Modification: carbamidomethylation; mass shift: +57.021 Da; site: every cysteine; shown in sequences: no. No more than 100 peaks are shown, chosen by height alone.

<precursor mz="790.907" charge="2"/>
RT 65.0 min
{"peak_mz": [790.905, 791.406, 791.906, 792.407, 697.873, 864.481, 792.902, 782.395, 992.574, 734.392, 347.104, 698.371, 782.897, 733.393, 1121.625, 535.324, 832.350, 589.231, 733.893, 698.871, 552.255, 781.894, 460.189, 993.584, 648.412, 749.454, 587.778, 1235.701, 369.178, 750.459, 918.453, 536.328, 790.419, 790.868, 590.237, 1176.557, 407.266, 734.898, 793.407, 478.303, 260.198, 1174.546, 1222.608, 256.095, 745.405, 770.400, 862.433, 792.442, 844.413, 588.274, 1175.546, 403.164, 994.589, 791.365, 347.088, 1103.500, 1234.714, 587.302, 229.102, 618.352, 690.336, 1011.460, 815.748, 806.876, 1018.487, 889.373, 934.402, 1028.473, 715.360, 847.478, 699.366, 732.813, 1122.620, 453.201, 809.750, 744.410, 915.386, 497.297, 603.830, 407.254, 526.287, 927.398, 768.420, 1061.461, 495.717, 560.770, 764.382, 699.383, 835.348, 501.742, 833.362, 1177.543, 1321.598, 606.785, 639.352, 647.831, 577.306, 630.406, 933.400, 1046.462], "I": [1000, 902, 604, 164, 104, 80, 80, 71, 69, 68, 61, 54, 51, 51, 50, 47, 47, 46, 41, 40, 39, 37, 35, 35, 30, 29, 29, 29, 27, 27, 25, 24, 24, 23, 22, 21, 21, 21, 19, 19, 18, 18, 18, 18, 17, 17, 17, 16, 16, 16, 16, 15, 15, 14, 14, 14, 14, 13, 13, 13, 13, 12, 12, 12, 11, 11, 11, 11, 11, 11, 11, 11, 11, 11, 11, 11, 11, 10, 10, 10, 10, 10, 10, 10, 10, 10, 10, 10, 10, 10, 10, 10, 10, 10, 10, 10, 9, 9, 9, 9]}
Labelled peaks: y2 = 260.198, y3 = 407.266, y4 = 478.303, y5 = 535.324, y6 = 648.412, y7 = 749.454, y8 = 864.481, y9 = 992.574, y10 = 1121.625, y11 = 1234.714, y12^2+ = 697.873, y13^2+ = 733.393, b3 = 347.104, b4 = 460.189, b5 = 589.231, b7 = 832.350, b8 = 933.400, b10 = 1103.500, b10^2+ = 552.255, b11 = 1174.546, b11^2+ = 587.778, b12 = 1321.598, b8-H2O = 915.386, b9-H2O = 1028.473, precursor-H2O^2+ = 781.894, precursor-NH3^2+ = 782.395, precursor^2+ = 790.905, internal CLE = 403.164, y5 13C = 536.328, b11^2+ 13C = 588.274, b5 13C = 590.237, y12^2+ 13C = 698.371, y12^2+ 13C2 = 698.871, y13^2+ 13C = 733.893, y13^2+ 13C2 = 734.392, y13^2+ 13C3 = 734.898, y7 13C = 750.459, precursor-NH3^2+ 13C = 782.897, precursor^2+ 13C = 791.406, precursor^2+ 13C2 = 791.906, precursor^2+ 13C3 = 792.407, y9 13C = 993.584, y9 13C2 = 994.589, y10 13C = 1122.620, b11 13C = 1175.546, b11 13C2 = 1176.557
Ranked matches:
1. DACLEKDTIGAFLK, probability 0.99
Formula: C69H113N17O23S; Share of listed intensity explained: 84%; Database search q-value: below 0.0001; Measured neutral mass: 1579.799 Da; Residues the ladder does not order: L13-K14

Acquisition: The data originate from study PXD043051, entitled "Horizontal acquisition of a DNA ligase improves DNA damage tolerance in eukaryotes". The sample under study is from Adineta vaga. The sample: material: whole animal soluble protein extract. Enzyme used for proteolysis: trypsin. The data come from timsTOF Pro.